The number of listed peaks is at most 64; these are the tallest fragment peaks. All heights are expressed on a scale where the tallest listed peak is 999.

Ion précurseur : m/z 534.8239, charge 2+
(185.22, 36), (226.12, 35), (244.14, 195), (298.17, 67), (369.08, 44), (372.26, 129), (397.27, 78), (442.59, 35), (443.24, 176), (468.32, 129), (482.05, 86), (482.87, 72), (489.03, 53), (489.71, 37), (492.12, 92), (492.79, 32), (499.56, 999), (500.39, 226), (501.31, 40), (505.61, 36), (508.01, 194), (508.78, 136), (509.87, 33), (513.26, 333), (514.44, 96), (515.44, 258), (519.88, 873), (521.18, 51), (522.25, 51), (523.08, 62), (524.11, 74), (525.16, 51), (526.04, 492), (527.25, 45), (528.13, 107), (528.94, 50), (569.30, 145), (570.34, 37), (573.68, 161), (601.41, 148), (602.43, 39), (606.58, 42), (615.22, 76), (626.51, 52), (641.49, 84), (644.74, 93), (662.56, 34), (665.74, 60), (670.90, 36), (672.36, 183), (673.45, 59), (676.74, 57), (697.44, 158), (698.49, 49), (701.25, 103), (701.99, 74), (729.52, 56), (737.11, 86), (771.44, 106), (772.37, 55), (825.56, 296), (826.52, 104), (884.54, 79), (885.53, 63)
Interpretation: AIIVATGAQPK
ID confidence: almost certain, 99%
Could also be: none found
Calculated mass: 1067.6339 Da; Mass error: -0.6 ppm; Explained intensity: 48%; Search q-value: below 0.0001; Measured neutral mass: 1067.633 Da; Residues the ladder does not order: P10-K11
Explained peaks: 244.14 = y2+; 372.26 = y3+; 443.24 = y4+; 601.41 = y6+; 672.36 = y7+; 771.44 = y8+; 884.54 = y9+; 499.56 = y10++; 185.22 = b2+; 298.17 = b3+; 397.27 = b4+; 468.32 = b5+; 569.30 = b6+; 626.51 = b7+; 697.44 = b8+; 825.56 = b9+; 226.12 = y2-H2O+; 526.04 = p-H2O++; 570.34 = b6+ isotope; 602.43 = y6+ isotope; 673.45 = y7+ isotope; 698.49 = b8+ isotope; 772.37 = y8+ isotope; 826.52 = b9+ isotope

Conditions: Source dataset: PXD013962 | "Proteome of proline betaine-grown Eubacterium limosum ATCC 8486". In terms of species, the sample is from Eubacterium limosum. Conditions of this sample: strain: ATCC 8486; material: cells; medium: defined medium with 50 mM proline betaine; treatment: growth substrate proline betaine. Peptides were produced with trypsin as the protease. Measured on Orbitrap Fusion. Fragment tolerance: 0.5 m/z.